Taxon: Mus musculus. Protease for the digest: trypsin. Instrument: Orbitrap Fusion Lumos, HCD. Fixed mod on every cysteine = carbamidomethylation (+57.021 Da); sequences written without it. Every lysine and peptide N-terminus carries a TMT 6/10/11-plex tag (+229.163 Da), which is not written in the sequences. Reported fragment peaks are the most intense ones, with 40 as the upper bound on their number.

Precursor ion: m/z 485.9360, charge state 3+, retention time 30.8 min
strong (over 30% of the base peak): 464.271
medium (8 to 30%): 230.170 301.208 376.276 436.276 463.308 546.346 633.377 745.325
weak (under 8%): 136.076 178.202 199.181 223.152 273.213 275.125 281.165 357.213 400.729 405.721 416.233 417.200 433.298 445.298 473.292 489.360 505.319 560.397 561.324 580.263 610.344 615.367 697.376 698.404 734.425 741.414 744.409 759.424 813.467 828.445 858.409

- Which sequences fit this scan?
  1. AYPPTSM(ox)SK - 0.99

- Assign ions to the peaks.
  376.276 y1
463.308 y2
610.344 y3
697.376 y4
301.208 b1
464.271 b2
561.324 b3
759.424 b5
445.298 y2-18
223.152 y2-18(2+)
546.346 y3-64
633.377 y4-64
734.425 y5-64
741.414 b5-18
828.445 b6-18
273.213 a1
436.276 a2
136.076 immonium Y
230.170 whole tag

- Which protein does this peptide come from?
  NAD(P)H-hydrate epimerase (Naxe, Q8K4Z3), residues 92 to 100.

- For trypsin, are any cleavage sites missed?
  Missed sites: 0.

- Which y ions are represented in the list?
  y1, y2, y3 and y4.